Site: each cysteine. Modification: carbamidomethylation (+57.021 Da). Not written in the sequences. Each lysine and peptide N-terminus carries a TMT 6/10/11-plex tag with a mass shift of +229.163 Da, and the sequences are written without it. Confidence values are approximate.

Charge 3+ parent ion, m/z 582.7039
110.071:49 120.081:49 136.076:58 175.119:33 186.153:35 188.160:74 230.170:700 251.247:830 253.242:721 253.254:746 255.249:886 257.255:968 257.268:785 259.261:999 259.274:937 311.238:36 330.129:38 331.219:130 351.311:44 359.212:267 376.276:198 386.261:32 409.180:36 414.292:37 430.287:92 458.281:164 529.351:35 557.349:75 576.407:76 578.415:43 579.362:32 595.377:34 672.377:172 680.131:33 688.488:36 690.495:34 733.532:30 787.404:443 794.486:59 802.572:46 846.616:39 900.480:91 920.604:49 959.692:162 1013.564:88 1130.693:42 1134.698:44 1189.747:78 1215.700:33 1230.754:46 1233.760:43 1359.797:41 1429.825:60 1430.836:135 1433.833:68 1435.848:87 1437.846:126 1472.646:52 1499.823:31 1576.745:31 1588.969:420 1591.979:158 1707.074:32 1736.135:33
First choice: EVVDDILKK
Estimated probability: 99%
Calculated monoisotopic mass: 1745.0907 Da | Intensity explained: 23% | Backbone bonds with an ion: 8 of 8 | Residues whose order the peaks leave open: none
Assigned peaks: intact tag = 230.170, a1 = 331.219, b1 = 359.212, y1 = 376.276, a2 = 430.287, b2 = 458.281, a3 = 529.351, b3 = 557.349, y6^2 = 595.377, b4 = 672.377, y2 = 733.532, b5 = 787.404, y3 = 846.616, b6 = 900.480, y4 = 959.692, b7 = 1013.564, y6 = 1189.747

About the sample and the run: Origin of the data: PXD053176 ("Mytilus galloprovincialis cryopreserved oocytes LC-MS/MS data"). Taxon: Mytilus galloprovincialis. Sample conditions: material: oocytes; multiplexed conditions: seawater control, DMSO 1.5 M, ethylene glycol 1.5 M, each cryoprotectant with flash freezing or monitored slow freezing; fraction: 4. The digestion used trypsin. Instrument of acquisition: LTQ Orbitrap Elite.